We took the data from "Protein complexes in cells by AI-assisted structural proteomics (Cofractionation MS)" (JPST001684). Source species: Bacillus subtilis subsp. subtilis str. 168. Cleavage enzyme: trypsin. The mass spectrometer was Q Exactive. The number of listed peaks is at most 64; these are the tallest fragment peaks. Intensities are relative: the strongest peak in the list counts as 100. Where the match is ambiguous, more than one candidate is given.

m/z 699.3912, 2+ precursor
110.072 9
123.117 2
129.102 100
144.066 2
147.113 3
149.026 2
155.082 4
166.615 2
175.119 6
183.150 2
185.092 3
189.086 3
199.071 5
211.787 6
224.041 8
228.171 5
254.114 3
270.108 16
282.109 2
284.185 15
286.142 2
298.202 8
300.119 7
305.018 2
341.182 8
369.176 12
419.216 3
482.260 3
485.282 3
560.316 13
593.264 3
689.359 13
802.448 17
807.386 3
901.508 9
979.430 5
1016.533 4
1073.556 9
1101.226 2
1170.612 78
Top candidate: VKPGDVLEGTVQR
Assignment confidence: secure, 99%
Intensity explained: 47% | Bonds covered: 8 of 12 | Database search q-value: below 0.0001 | From protein: Small ribosomal subunit protein bS1 homolog (ypfD, P38494) | Residues: 270-282 | Protein's organism: Bacillus subtilis | Order not fixed by the main ion series: V1-K2, G9-Q12
Ion assignments:
110.072 9 unknown
123.117 2 unknown
129.102 100 unknown
144.066 2 unknown
147.113 3 unknown
149.026 2 unknown
155.082 4 unknown
166.615 2 unknown
175.119 6 y1
183.150 2 unknown
185.092 3 unknown
189.086 3 unknown
199.071 5 unknown
211.787 6 unknown
224.041 8 unknown
228.171 5 b2
254.114 3 unknown
270.108 16 internal PGD
282.109 2 unknown
284.185 15 unknown
286.142 2 unknown
298.202 8 unknown
300.119 7 unknown
305.018 2 unknown
341.182 8 unknown
369.176 12 internal PGDV
419.216 3 unknown
482.260 3 internal PGDVL
485.282 3 y4-H2O
560.316 13 y5
593.264 3 unknown
689.359 13 y6
802.448 17 y7
807.386 3 unknown
901.508 9 y8
979.430 5 unknown
1016.533 4 y9
1073.556 9 y10
1101.226 2 unknown
1170.612 78 y11